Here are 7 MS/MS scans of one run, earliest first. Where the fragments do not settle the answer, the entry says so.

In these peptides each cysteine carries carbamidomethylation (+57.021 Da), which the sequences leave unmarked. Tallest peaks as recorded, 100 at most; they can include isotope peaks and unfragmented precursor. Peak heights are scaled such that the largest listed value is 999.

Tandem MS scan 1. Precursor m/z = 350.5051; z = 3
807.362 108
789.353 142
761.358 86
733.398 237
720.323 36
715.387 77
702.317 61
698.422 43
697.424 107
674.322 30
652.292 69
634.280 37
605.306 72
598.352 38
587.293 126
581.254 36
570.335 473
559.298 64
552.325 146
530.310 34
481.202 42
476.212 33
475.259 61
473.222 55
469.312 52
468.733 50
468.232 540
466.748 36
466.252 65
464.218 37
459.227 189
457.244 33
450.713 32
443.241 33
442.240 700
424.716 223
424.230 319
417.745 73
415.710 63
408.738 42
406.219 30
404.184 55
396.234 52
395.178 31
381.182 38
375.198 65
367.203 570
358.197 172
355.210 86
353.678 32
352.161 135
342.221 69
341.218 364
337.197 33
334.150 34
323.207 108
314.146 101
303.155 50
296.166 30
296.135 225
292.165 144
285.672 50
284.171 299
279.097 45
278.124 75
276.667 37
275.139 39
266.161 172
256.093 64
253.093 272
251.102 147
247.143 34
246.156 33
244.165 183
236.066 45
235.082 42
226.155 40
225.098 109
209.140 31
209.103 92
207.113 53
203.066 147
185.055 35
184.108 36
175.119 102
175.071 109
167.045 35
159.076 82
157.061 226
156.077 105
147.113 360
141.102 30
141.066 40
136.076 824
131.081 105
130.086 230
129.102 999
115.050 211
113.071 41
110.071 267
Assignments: 147.113 y1, 284.171 y2, 355.210 y3, 442.240 y4, 570.335 y5, 285.672 y5 2+, 733.398 y6, 367.203 y6 2+, 424.716 y7 2+, 468.232 y8 2+, 115.050 b1, 129.102 y1-H2O, 130.086 y1-NH3, 266.161 y2-H2O, 337.197 y3-H2O, 424.230 y4-H2O, 552.325 y5-H2O, 276.667 y5-H2O 2+, 715.387 y6-H2O, 358.197 y6-H2O 2+, 415.710 y7-H2O 2+, 459.227 y8-H2O 2+, 131.081 int SA-CO, 141.066 int SA-H2O, 159.076 int SA, 175.071 int SD-CO, 185.055 int SD-H2O, 203.066 int SD, 209.103 int AH, 251.102 int DY-CO, 278.124 int SAH-H2O, 279.097 int DY, 292.165 int YK, 296.135 int SAH, 110.071 immonium H, 136.076 immonium Y, 443.241 y4 M+1, 468.733 y8 2+ M+1
Peptide call: [Carbamyl]-ASDYKSAHK (confident, 99%)
Theoretical neutral mass: 1048.4938 Da; Taxon: Homo sapiens

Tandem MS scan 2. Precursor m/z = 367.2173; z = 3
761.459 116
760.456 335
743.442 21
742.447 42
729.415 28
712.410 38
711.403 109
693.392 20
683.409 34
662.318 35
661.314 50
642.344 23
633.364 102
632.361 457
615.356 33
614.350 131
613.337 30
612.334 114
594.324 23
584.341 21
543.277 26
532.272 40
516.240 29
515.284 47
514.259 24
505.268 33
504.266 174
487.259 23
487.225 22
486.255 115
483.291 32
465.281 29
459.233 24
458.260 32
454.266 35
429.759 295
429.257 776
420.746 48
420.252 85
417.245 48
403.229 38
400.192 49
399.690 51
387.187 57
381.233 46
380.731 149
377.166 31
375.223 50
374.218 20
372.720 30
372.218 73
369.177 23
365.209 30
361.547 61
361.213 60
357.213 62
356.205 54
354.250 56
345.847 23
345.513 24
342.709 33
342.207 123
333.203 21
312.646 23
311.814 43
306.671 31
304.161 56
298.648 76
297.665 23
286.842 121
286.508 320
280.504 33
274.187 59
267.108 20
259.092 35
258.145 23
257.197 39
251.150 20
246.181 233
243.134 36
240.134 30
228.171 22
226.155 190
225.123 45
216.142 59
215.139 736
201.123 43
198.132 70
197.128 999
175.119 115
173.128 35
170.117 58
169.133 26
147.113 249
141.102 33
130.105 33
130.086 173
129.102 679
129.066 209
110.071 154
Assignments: 147.113 y1, 246.181 y2, 375.223 y3, 504.266 y4, 632.361 y5, 760.456 y6, 380.731 y6 2+, 429.257 y7 2+, 286.508 y7 3+, 243.134 b2, 129.102 y1-H2O, 130.086 y1-NH3, 228.171 y2-H2O, 357.213 y3-H2O, 486.255 y4-H2O, 614.350 y5-H2O, 742.447 y6-H2O, 372.218 y6-NH3 2+, 420.252 y7-H2O 2+, 420.746 y7-NH3 2+, 225.123 b2-H2O, 215.139 a2, 361.213 precursor-H2O 3+, 226.155 int PK, 240.134 int KE-H2O, 257.197 int KK, 258.145 int KE, 259.092 int EE, 354.250 int PKK, 369.177 int KEE-H2O, 387.187 int KEE, 483.291 int PKKE, 515.284 int KKEE, 612.334 int PKKEE, 711.403 int PKKEEV, 130.105 y1-H2O M+1, 216.142 a2 M+1, 286.842 y7 3+ M+1, 361.547 precursor-H2O 3+ M+1, 372.720 y6-NH3 2+ M+1, 381.233 y6 2+ M+1, 429.759 y7 2+ M+1, 487.259 y4-H2O M+1, 505.268 y4 M+1, 613.337 int PKKEE M+1, 615.356 y5-H2O M+1, 633.364 y5 M+1, 712.410 int PKKEEV M+1, 761.459 y6 M+1
Peptide call: EIPKKEEVK (confident, 99%)
Theoretical neutral mass: 1098.6285 Da; Taxon: Homo sapiens

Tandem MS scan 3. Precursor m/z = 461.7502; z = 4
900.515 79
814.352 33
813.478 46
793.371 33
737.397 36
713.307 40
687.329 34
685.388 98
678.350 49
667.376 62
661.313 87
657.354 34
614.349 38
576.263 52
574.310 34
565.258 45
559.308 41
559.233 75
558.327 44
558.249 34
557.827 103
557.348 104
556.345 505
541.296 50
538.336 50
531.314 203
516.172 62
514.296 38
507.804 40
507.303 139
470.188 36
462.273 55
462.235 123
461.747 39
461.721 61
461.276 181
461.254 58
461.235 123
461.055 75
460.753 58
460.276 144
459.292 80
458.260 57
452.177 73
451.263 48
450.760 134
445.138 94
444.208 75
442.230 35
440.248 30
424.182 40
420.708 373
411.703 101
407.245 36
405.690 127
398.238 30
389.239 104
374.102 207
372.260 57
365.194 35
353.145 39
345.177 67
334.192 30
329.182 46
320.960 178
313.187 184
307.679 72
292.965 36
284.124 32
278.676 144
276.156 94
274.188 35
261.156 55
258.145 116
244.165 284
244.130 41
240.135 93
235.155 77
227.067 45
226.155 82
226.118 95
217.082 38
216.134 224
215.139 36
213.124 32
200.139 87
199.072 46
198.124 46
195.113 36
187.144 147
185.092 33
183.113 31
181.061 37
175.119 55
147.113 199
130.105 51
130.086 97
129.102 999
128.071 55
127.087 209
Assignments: 147.113 y1, 244.165 y2, 372.260 y3, 459.292 y4, 556.345 y5, 278.676 y5 2+, 685.388 y6, 813.478 y7, 407.245 y7 2+, 900.515 y8, 450.760 y8 2+, 507.303 y9 2+, 557.827 y10 2+, 129.102 y1-H2O, 130.086 y1-NH3, 226.155 y2-H2O, 538.336 y5-H2O, 667.376 y6-H2O, 334.192 y6-H2O 2+, 398.238 y7-H2O 2+, 226.118 b2-NH3, 470.188 b4-NH3, 713.307 b6-NH3, 814.352 b7-NH3, 461.747 precursor 4+, 313.187 int PSK, 345.177 int DKT, 442.230 int SKEP, 458.260 int DKTL, 130.105 y1-H2O M+1, 451.263 y8 2+ M+1, 507.804 y9 2+ M+1, 557.348 y5 M+1, 558.327 y10 2+ M+1
Peptide call: [Carbamyl]-AKEDDKTLSKEPSKPK (leaning, 65%) or AKEDDK[Carbamyl]TLSKEPSKPK (doubtful, 35%)
Taxon: Homo sapiens

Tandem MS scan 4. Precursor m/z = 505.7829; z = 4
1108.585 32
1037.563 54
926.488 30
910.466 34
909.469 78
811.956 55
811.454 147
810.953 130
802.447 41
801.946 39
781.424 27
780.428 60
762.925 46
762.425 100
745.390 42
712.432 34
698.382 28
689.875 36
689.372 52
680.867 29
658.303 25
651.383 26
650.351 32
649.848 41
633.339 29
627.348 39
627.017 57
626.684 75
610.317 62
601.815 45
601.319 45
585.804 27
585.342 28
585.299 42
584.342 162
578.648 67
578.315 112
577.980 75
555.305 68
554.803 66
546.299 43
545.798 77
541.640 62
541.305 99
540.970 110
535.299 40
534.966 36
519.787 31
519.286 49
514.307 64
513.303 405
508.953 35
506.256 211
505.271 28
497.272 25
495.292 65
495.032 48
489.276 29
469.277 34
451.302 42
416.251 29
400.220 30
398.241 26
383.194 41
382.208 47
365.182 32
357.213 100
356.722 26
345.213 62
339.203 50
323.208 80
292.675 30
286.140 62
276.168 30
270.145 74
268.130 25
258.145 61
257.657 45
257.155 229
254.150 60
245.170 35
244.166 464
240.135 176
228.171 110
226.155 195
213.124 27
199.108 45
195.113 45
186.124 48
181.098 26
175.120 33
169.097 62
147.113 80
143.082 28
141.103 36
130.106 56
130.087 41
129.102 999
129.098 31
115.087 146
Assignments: 147.113 y1, 244.166 y2, 345.213 y3, 416.251 y4, 513.303 y5, 257.155 y5 2+, 584.342 y6, 292.675 y6 2+, 712.432 y7, 356.722 y7 2+, 649.848 y12 2+, 762.425 y14 2+, 810.953 y15 2+, 540.970 y15 3+, 626.684 y17 3+, 143.082 b1, 400.220 b3, 497.272 b4, 129.102 y1-H2O, 130.087 y1-NH3, 226.155 y2-H2O, 398.241 y4-H2O, 495.292 y5-H2O, 801.946 y15-H2O 2+, 254.150 b2-NH3, 382.208 b3-H2O, 383.194 b3-NH3, 240.135 b4-H2O 2+, 115.087 a1, 469.277 a4, 141.103 int AP-CO, 169.097 int AP, 181.098 int TP-H2O, 195.113 int PP, 199.108 int TP, 258.145 int KE, 270.145 int PAT, 323.208 int PPK, 451.302 int PPKK, 651.383 int PPKKAE, 130.106 y1-H2O M+1, 245.170 y2 M+1, 257.657 y5 2+ M+1, 514.307 y5 M+1, 541.305 y15 3+ M+1, 541.640 y15 3+ M+2, 585.342 y6 M+1, 627.017 y17 3+ M+1, 627.348 y17 3+ M+2, 650.351 y12 2+ M+1, 762.925 y14 2+ M+1, 802.447 y15-H2O 2+ M+1, 811.454 y15 2+ M+1, 811.956 y15 2+ M+2
Peptide call: [Carbamyl]-VKEPPKKAEEEKAPATPK (confident, 99%)
Theoretical neutral mass: 2019.1001 Da; Taxon: Homo sapiens

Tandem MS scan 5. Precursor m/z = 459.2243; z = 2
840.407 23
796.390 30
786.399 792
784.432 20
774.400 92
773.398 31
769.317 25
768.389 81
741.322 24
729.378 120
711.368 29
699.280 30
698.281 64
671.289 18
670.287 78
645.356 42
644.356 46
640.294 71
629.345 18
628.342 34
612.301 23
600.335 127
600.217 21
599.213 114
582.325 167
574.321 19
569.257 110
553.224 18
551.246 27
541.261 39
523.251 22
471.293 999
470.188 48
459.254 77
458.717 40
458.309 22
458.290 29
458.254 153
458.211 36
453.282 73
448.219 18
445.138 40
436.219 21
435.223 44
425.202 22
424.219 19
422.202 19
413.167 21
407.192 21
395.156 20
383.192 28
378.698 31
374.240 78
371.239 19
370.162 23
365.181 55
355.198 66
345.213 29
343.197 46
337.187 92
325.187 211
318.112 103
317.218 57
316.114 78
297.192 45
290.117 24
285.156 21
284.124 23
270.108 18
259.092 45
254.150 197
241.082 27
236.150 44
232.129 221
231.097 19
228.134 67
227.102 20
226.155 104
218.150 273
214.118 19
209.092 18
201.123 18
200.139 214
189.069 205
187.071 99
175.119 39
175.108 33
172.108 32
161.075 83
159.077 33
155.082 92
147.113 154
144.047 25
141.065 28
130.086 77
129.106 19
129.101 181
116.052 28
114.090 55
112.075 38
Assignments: 147.113 y1, 218.150 y2, 317.218 y3, 374.240 y4, 471.293 y5, 236.150 y5 2+, 600.335 y6, 729.378 y7, 786.399 y8, 189.069 b2, 318.112 b3, 129.101 y1-H2O, 130.086 y1-NH3, 200.139 y2-H2O, 201.123 y2-NH3, 582.325 y6-H2O, 711.368 y7-H2O, 768.389 y8-H2O, 161.075 a2, 290.117 a3, 155.082 int PG, 159.077 int GQ[Deamidated]-CO, 187.071 int GQ[Deamidated], 209.092 int EP-H2O, 227.102 int EP, 228.134 int GVA, 231.097 int Q[Deamidated]E-CO, 241.082 int Q[Deamidated]E-H2O, 254.150 int PGV, 259.092 int Q[Deamidated]E, 284.124 int EPG, 316.114 int GQ[Deamidated]E, 325.187 int PGVA, 383.192 int EPGV, 413.167 int GQ[Deamidated]EP
Peptide call: MGQ[Deamidated]EPGVAK (confident, 99%)
Theoretical neutral mass: 916.4324 Da; Taxon: Homo sapiens

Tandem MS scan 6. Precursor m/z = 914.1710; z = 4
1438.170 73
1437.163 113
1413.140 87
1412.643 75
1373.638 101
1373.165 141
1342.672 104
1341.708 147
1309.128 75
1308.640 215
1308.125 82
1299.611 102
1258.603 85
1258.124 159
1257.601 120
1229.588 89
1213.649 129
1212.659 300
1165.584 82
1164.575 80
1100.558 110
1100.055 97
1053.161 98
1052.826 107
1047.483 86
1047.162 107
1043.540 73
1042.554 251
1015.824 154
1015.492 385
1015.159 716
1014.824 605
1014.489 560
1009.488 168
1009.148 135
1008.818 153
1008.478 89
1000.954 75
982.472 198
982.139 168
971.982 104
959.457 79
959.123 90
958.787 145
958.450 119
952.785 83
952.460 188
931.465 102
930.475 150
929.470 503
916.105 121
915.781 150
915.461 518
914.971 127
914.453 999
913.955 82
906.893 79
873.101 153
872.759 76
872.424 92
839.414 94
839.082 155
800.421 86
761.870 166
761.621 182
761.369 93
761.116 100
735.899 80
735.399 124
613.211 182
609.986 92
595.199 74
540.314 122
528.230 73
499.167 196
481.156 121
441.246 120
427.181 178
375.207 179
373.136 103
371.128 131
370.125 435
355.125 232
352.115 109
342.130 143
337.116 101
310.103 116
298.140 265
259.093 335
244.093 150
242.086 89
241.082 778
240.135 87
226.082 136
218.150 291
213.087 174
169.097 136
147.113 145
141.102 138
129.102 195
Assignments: 147.113 y1, 218.150 y2, 929.470 y8, 1042.554 y9, 1212.659 y11, 1341.708 y12, 735.399 y13 2+, 609.986 y16 3+, 971.982 y17 2+, 1100.055 y19 2+, 1164.575 y20 2+, 1257.601 y22 2+, 1308.125 y23 2+, 872.424 y23 3+, 1437.163 y25 2+, 958.450 y25 3+, 982.139 y26 3+, 1014.489 y27 3+, 241.082 b2, 370.125 b3, 499.167 b4, 613.211 b5, 129.102 y1-H2O, 1299.611 y23-NH3 2+, 352.115 b3-H2O, 481.156 b4-H2O, 595.199 b5-H2O, 213.087 a2, 342.130 a3, 141.102 int PA-CO, 169.097 int PA, 226.082 int EN-H2O, 244.093 int EN, 259.093 int EE, 298.140 int PAE, 355.125 int EEN-H2O, 373.136 int EEN, 427.181 int PAEE, 528.230 int PAEET, 242.086 b2 M+1, 371.128 b3 M+1, 735.899 y13 2+ M+1, 872.759 y23 3+ M+1, 873.101 y23 3+ M+2, 930.475 y8 M+1, 958.787 y25 3+ M+1, 959.123 y25 3+ M+2, 959.457 y25 3+ M+3, 982.472 y26 3+ M+1, 1014.824 y27 3+ M+1, 1015.159 y27 3+ M+2, 1015.492 y27 3+ M+3, 1100.558 y19 2+ M+1
Peptide call: [Gln->pyro-Glu]-QEEENPAEETGEEKQDTQEKEGILPERAEEAK (confident, 99%)
Theoretical neutral mass: 3652.6500 Da; Taxon: Homo sapiens

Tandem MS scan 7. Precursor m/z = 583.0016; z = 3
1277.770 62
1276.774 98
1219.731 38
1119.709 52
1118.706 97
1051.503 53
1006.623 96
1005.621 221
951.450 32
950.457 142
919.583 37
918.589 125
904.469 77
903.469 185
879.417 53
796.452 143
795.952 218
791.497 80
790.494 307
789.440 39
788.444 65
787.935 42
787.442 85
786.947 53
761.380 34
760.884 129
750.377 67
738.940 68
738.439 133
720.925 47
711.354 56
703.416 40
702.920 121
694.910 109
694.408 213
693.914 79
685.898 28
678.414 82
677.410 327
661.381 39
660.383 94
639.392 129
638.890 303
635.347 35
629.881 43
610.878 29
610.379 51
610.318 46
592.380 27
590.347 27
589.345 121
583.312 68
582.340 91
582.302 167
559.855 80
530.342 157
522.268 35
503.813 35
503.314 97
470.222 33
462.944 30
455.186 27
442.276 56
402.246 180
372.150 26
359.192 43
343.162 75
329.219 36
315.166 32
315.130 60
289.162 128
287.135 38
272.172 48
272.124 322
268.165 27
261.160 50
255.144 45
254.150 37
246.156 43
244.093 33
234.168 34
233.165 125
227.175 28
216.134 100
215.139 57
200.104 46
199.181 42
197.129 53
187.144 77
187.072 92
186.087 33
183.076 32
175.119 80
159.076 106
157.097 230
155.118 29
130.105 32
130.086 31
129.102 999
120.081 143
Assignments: 175.119 y1, 289.162 y3, 402.246 y4, 530.342 y5, 677.410 y6, 790.494 y7, 918.589 y8, 1005.621 y9, 503.314 y9 2+, 1118.706 y10, 559.855 y10 2+, 610.379 y11 2+, 1276.774 y12, 638.890 y12 2+, 702.920 y13 2+, 738.439 y14 2+, 795.952 y15 2+, 157.097 b2, 272.124 b3, 343.162 b4, 786.947 b16 2+, 660.383 y6-NH3, 629.881 y12-H2O 2+, 693.914 y13-H2O 2+, 694.408 y13-NH3 2+, 787.442 y15-NH3 2+, 129.102 a2, 315.166 a4, 159.076 int GT, 186.087 int QG, 187.072 int DA, 187.144 int TL-CO, 197.129 int TL-H2O, 200.104 int AQ, 215.139 int TL, 216.134 int SK, 233.165 int IF-CO, 261.160 int IF, 287.135 int QGT, 315.130 int DAQ, 329.219 int LSK, 359.192 int GTLS, 372.150 int DAQG, 120.081 immonium F, 130.105 a2 M+1, 234.168 int IF-CO M+1, 503.813 y9 2+ M+1, 610.878 y11 2+ M+1, 639.392 y12 2+ M+1, 661.381 y6-NH3 M+1, 678.414 y6 M+1, 694.910 y13-NH3 2+ M+1, 703.416 y13 2+ M+1, 738.940 y14 2+ M+1, 791.497 y7 M+1, 796.452 y15 2+ M+1, 1006.623 y9 M+1, 1119.709 y10 M+1, 1277.770 y12 M+1
Peptide call: GVDAQGTLSKIFKLGGR (confident, 99%)
Theoretical neutral mass: 1745.9788 Da; Taxon: Homo sapiens

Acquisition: Taxonomy: Homo sapiens. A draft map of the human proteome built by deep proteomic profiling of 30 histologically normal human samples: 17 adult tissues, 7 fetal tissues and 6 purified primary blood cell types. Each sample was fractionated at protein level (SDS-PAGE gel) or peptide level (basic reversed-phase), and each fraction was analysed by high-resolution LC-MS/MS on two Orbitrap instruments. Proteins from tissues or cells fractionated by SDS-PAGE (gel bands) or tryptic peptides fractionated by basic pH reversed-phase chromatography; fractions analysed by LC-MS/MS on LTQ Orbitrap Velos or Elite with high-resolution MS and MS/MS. Experimental condition: clinical group: histologically normal; time: adult; material: spinal cord; extract: basic reversed-phase peptide fractionation; method: basic reversed-phase fractionation, LTQ Orbitrap Elite; fraction: 10. For digestion, trypsin was used. The peptide ions were fragmented by HCD.